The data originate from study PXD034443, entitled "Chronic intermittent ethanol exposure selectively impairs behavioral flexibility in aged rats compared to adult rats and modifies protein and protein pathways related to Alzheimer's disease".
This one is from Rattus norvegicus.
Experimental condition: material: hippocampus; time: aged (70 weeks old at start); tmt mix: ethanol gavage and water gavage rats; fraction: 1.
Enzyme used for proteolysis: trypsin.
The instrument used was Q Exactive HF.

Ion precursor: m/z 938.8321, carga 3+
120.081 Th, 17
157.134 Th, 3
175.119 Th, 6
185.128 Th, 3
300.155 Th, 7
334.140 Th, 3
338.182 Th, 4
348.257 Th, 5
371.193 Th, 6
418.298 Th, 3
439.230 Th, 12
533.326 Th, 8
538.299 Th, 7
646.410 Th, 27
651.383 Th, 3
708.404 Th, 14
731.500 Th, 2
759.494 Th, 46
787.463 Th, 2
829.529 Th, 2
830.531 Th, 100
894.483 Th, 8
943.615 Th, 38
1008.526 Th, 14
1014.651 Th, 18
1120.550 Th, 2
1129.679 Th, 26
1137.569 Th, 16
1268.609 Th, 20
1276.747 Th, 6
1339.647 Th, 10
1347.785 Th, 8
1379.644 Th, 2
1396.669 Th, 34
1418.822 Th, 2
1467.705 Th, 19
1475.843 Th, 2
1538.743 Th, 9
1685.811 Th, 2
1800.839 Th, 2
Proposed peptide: [TMTpro]-IDLIAIADFAAGAMENWGLVTYR
ID confidence: high, 99%
Monoisotopic mass: 2813.4747 Da; Backbone bonds with an ion: 22 of 22; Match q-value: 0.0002; Protein: Aminopeptidase (Npepps, F1M9V7); Protein positions: 306-328; Residues whose order the peaks leave open: none
Peaks accounted for:
120.081 Th, 17 (immonium F)
157.134 Th, 3 (int IA-CO)
175.119 Th, 6 (y(1))
185.128 Th, 3 (int IA)
300.155 Th, 7 (int IAD)
334.140 Th, 3 (int ADF)
338.182 Th, 4 (y(2))
348.257 Th, 5 (none)
371.193 Th, 6 (int AIAD)
418.298 Th, 3 (b(1))
439.230 Th, 12 (y(3))
533.326 Th, 8 (b(2))
538.299 Th, 7 (y(4))
646.410 Th, 27 (b(3))
651.383 Th, 3 (y(5))
708.404 Th, 14 (y(6))
731.500 Th, 2 (a(4))
759.494 Th, 46 (b(4))
787.463 Th, 2 (none)
829.529 Th, 2 (none)
830.531 Th, 100 (b(5))
894.483 Th, 8 (y(7))
943.615 Th, 38 (b(6))
1008.526 Th, 14 (y(8))
1014.651 Th, 18 (b(7))
1120.550 Th, 2 (y(9)-NH3)
1129.679 Th, 26 (b(8))
1137.569 Th, 16 (y(9))
1268.609 Th, 20 (y(10))
1276.747 Th, 6 (b(9))
1339.647 Th, 10 (y(11))
1347.785 Th, 8 (b(10))
1379.644 Th, 2 (y(12)-NH3)
1396.669 Th, 34 (y(12))
1418.822 Th, 2 (b(11))
1467.705 Th, 19 (y(13))
1475.843 Th, 2 (b(12))
1538.743 Th, 9 (y(14))
1685.811 Th, 2 (y(15))
1800.839 Th, 2 (y(16))